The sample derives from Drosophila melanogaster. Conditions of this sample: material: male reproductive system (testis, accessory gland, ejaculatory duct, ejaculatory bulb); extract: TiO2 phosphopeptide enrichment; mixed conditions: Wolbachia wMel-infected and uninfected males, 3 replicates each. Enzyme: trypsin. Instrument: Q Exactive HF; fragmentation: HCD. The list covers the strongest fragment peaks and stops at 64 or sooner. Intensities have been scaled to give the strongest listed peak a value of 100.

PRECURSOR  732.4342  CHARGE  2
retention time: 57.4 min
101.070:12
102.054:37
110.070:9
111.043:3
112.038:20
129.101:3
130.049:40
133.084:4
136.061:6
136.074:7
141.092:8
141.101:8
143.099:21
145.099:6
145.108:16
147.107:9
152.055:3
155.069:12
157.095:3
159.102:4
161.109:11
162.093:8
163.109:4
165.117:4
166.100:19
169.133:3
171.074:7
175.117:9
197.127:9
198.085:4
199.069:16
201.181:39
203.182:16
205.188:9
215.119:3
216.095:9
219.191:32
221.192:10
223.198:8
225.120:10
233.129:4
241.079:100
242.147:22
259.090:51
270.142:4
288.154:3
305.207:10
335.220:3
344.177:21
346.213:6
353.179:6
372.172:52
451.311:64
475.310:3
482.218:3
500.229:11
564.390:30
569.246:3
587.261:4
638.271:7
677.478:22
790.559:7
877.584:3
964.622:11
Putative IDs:
* (ac)-SELQSSLLLK(itraq8) | very high, 99%
Modified residues: acetylation on the N-terminus and an iTRAQ 8-plex tag on K10; Chemical formula: C58[13C]7H114N15[15N]O21; Precursor mass error: -0.8 ppm; Bonds covered: 9 of 9; Precursor neutral mass: 1462.854 Da
Peak assignments: 451.31 y1, 564.39 y2, 677.48 y3, 790.56 y4, 877.58 y5, 964.62 y6, 130.05 b1, 259.09 b2, 372.17 b3, 500.23 b4, 587.26 b5, 241.08 b2-H2O, 482.22 b4-H2O, 569.25 b5-H2O, 102.05 a1, 344.18 a3, 198.09 internal QS-H2O, 216.10 internal QS, 242.15 internal LQ, 270.14 internal SSL-H2O, 288.15 internal SSL, 101.07 Q immonium, 305.21 whole tag